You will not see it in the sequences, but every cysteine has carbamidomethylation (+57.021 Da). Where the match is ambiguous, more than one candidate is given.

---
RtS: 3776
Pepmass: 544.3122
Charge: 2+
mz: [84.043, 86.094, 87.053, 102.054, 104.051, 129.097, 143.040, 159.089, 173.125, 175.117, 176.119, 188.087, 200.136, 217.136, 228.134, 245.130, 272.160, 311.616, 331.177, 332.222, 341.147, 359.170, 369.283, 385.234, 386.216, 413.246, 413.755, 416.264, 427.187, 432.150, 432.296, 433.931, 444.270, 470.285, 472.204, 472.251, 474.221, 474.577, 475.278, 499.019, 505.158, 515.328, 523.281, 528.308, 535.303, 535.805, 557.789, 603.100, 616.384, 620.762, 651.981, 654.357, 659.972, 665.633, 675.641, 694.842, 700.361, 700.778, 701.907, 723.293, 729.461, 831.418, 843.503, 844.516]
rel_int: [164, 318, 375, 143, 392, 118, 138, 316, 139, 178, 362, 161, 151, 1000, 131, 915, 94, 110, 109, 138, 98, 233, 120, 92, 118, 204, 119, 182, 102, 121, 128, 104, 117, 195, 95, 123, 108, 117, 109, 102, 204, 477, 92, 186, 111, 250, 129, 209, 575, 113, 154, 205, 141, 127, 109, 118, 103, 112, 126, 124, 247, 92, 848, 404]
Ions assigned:
| m/z | ion |
|---|---|
| 175.117 | y1 |
| 416.264 | y3 |
| 515.328 | y4 |
| 616.384 | y5 |
| 729.461 | y6 |
| 843.503 | y7 |
| 245.130 | b2 |
| 359.170 | b3 |
| 472.251 | b4 |
| 413.246 | y7-H2O 2+ |
| 470.285 | y8-NH3 2+ |
| 654.357 | b6-H2O |
| 217.136 | a2 |
| 331.177 | a3 |
| 535.303 | parent-H2O 2+ |
| 535.805 | parent-NH3 2+ |
| 228.134 | int(LN) |
| 84.043 | Q-NH3 immonium |
| 86.094 | L/I immonium |
| 104.051 | M immonium |
Best match: MLNLTVLQR, 90%
PTMs: none
Precursor mass error: -11.1 ppm
Share of listed intensity explained: 52%
Backbone bonds with an ion: 6 of 8
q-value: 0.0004
Protein match: mRNA-decapping enzyme-like protein (L484_019175, W9R4Y7)
Position in protein: 18-26
Measured neutral mass: 1086.610 Da
Residues whose order the peaks leave open: M1-L2, L7-Q8

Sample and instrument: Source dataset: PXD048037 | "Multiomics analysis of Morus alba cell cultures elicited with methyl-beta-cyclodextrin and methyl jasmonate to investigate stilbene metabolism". The sample was prepared from Morus alba. Morus alba cell suspension cultures were elicited with methyl-beta-cyclodextrin plus methyl jasmonate to study stilbene biosynthesis. Elicited and control cultures were sampled over a time course, and label-free proteomics was run at 24, 48 and 72 hours alongside RNA-seq used to reannotate the genome. The sample: material: suspension culture cells; extract: total protein, phenol extraction, tryptic digest; time: 72 h. The peptides come from proteins digested with trypsin. Precursors were fragmented using CID; instrument: 6550 iFunnel Q-TOF LC/MS.